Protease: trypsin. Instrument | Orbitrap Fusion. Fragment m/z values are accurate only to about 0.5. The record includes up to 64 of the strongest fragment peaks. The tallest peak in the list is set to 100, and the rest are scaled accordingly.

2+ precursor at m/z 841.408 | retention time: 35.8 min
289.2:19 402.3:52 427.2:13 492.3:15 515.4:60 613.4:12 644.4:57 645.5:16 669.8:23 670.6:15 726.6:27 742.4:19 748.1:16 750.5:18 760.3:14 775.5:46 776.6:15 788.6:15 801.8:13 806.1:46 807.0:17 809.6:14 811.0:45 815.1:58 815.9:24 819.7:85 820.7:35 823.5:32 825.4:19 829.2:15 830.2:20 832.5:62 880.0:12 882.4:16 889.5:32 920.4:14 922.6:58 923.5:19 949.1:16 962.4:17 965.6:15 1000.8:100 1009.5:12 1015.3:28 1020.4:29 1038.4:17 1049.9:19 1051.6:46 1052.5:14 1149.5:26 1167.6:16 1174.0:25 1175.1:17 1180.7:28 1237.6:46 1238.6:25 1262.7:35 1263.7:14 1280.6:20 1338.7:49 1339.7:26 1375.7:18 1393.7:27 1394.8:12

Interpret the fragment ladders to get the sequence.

Precursor neutral mass is 1680.801 Da (m/z 841.408, charge state 2+).

y ladder (C-terminus first), start = water + proton (19.018):
y2 289.2: +270.2 = possibly N + R (order not shown)
y3 402.3: +113.1 = L/I
y4 515.4: +113.1 = L/I
y5 644.4: +129.0 = E
y6 775.5: +131.1 = M
y7 922.6: +147.1 = F
y8 1051.6: +129.0 = E
y9 1180.7: +129.1 = E
y10 1237.6: +56.9 = G
y11 1338.7: +101.1 = T
What remains between the final y ion and the whole peptide (MH+)? 343.1 = unidentified residues

b series, N-terminal residue first, counted from a proton (1.007):
b? 760.3: +759.3 = unidentified residues
b? 1038.4: +278.1 = possibly D + Y, or F + M, or M + M(+15.99) (order not shown)
b? 1167.6: +129.2 = E
b? 1280.6: +113.0 = L/I
b? 1393.7: +113.1 = L/I
Step from the last b ion to MH+ less water: 270.1 = possibly N + R (order not shown)

Putting the steps together: [gap 343.1]TGEEFMELL[gap 270.2]. This is not a full sequence. Each L may be isoleucine.

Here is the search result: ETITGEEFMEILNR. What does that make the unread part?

- ETI: calculated 343.174, observed 343.1
- NR: calculated 270.144, observed 270.2
The whole peptide comes to 1680.803 Da, against 1680.801 measured.

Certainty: firm
Fragment assignments:
y_2: 289.2
y_3: 402.3
b_4-18: 427.2
y_4: 515.4
b_6-18: 613.4
y_5: 644.4
y_5 13C: 645.5
y_11^2+: 669.8
y_12^2+: 726.6
b_7-18: 742.4
b_7: 760.3
y_6: 775.5
y_6 13C: 776.6
precursor-18^2+: 832.5
b_8-18: 889.5
y_7: 922.6
y_7 13C: 923.5
b_9-18: 1020.4
b_9: 1038.4
y_8: 1051.6
y_8 13C: 1052.5
b_10-18: 1149.5
b_10: 1167.6
y_9: 1180.7
y_10: 1237.6
y_10 13C: 1238.6
b_11: 1280.6
y_11: 1338.7
y_11 13C: 1339.7
b_12-18: 1375.7
b_12: 1393.7
b_12 13C: 1394.8